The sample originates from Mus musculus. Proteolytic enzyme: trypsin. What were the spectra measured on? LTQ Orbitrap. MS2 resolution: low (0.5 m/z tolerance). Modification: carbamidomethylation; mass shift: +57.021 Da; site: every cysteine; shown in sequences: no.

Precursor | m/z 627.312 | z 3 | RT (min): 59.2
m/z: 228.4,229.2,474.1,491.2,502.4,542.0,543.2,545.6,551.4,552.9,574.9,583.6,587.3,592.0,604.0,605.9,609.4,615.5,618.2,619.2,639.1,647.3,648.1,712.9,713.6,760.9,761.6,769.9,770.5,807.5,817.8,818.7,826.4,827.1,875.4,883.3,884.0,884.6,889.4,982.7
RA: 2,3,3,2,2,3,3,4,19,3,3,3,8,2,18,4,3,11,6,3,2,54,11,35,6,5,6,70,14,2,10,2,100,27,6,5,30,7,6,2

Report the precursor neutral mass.
1878.914 Da, which is the difference m/z − 1.00728 multiplied by 3.

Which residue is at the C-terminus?
Arginine (R).

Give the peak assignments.
| m/z | ion |
|---|---|
| 543.2 | y4 |
| 604.0 | y10++ |
| 647.3 | y11++ +S |
| 712.9 | y12++ +M |
| 769.9 | y13++ +N |
| 826.4 | y14++ +I |
| 551.4 | y14+++ |
| 884.0 | y15++ +D |
| 229.2 | b2 +ID |
| 587.3 | b5 +INM |
| 817.8 | y14-H2O++ or y14-NH3++ |

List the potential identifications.
IDINMSGFNETDDLK[+6.0201]R[+6.0201] - 99%

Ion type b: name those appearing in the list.
b2 and b5.

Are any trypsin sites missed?
None were missed.

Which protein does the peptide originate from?
Plastin-3 (Pls3, Q99K51), residues 321 to 336.

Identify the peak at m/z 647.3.
At m/z 647.3: y11++, corresponding to the last 11 residues (SGFNETDDLKR), charge 2+.